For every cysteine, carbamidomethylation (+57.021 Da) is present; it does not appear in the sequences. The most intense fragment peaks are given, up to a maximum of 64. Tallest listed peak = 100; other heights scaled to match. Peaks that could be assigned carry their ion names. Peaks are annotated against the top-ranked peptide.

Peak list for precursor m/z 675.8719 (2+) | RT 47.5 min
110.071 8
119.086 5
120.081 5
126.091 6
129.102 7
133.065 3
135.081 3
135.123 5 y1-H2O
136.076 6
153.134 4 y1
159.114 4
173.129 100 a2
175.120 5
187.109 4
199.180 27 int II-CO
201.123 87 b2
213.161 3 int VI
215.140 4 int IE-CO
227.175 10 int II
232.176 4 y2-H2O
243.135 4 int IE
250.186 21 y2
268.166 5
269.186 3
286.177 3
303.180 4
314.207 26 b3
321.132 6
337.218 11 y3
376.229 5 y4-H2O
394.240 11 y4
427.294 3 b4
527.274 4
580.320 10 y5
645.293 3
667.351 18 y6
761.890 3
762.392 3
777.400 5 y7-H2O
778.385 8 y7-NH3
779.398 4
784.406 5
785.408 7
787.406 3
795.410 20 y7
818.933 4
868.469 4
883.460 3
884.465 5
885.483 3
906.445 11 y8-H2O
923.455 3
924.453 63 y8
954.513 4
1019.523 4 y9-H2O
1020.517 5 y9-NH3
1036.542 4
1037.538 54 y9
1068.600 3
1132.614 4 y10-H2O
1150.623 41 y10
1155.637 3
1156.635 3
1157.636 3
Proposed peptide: TVIIEQSWGSPK[+6.0201]
P(correct): 99%
PTMs: a heavy SILAC label on K12
Formula: C55[13C]6H97N15O19
Monoisotopic mass: 1349.7286 Da
Cleavages seen: 10 of 11
Order not fixed by the main ion series: T1-V2

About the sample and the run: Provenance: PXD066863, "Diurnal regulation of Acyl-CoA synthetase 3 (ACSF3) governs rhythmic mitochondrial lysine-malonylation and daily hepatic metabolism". The origin of the sample is Mus musculus. Liver extracts in 8 M urea with inhibitors, mixed with heavy SILAC reference, reduced, alkylated, LysC/trypsin digested, HLB desalted; anti-malonyl-lysine immunoaffinity enrichment; nanoLC C18 90-min gradient on Orbitrap Exploris 480. Digestion: trypsin. The instrument in this experiment was Orbitrap Exploris 480; ions were fragmented by HCD.